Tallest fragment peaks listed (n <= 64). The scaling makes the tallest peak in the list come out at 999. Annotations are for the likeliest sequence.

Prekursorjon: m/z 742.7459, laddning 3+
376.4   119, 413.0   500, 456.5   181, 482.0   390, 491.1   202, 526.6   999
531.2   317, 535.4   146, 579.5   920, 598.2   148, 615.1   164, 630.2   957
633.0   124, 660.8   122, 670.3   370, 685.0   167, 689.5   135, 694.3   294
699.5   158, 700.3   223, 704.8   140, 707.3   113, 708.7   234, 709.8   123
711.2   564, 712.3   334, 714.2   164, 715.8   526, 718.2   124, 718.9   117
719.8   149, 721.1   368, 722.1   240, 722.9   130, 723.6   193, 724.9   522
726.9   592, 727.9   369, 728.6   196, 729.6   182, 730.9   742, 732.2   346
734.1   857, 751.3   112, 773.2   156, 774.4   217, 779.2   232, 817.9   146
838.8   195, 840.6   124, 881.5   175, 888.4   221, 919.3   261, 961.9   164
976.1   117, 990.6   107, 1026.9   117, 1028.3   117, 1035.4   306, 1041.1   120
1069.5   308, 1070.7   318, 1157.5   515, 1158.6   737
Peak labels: 773.2 -> y7, 888.4 -> y8 +D, 531.2 -> y10^2 +AT, 1157.5 -> y11 +P, 579.5 -> y11^2, 615.1 -> y12^2 +A, 598.2 -> b4, 711.2 -> b5 +L, 1069.5 -> b9, 670.3 -> b12^2 +PAT, 919.3 -> b17^2, 976.1 -> b18^2 +I, 712.3 -> b5 M+1
Top hit: (+229.16)-ASPLLLSSAPATDPTDAITR
Match probability: 0.90
Alternative assignments: none
Modifications: a TMT 6/10/11-plex tag on the N-terminus
Chemical formula: C94[13C]4H165N24[15N]O33
Share of listed intensity explained: 23%
Backbone bonds with an ion: 9 of 19
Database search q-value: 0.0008
Taxon: Mus musculus
Observed mass: 2225.216 Da
Residues whose order the peaks leave open: A1-L4, L6-S8, A11-T12, P14-A17, T19-R20

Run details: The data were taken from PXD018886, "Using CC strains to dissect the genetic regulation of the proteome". Sampled organism(s): Mus musculus. The sample: material: liver; strain: Collaborative Cross inbred strains (mixed); mixed: 10 Collaborative Cross mice of both sexes plus pooled reference channel. The peptides result from digestion with trypsin. Acquired on Orbitrap Fusion Lumos with CID. Fragment m/z values are accurate only to about 0.5.